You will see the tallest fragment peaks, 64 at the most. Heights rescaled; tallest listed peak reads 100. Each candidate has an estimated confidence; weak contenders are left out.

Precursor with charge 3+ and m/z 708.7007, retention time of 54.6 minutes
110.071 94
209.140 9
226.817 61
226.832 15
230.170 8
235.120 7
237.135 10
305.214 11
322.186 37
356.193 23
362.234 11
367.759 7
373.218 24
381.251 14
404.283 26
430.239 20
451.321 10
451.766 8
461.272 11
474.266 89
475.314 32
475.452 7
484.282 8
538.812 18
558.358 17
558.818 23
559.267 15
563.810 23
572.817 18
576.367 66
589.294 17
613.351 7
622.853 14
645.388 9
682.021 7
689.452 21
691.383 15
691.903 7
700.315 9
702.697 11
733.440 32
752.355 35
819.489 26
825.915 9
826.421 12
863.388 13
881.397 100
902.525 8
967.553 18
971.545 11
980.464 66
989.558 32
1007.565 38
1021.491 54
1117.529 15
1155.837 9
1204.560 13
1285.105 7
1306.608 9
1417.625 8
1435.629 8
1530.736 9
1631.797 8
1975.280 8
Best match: unassigned
Measured neutral mass: 2123.080 Da

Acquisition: The proteins had been digested by trypsin. The measurements were made on Orbitrap Fusion Lumos.